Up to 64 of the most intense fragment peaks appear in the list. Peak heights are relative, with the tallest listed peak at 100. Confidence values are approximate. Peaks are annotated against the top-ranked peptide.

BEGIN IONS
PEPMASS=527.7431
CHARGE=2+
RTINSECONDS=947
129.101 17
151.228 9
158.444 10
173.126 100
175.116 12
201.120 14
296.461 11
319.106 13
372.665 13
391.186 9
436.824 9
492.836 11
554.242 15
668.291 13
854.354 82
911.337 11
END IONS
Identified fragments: 175.116 [y1], 391.186 [y3], 554.242 [y4], 668.291 [y5], 854.354 [y7], 201.120 [b2], 173.126 [a2]
Possible peptides: {"SLGENYSER": 0.99}
Modifications: none; Calculated monoisotopic mass: 1053.4727 Da; Error: -1.0 ppm; Intensity explained: 70%; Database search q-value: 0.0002

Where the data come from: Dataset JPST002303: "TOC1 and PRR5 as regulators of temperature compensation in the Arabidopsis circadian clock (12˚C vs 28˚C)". Sample organism: Arabidopsis thaliana. The digestion used trypsin. Precursors were fragmented using HCD; instrument: Orbitrap Exploris 480.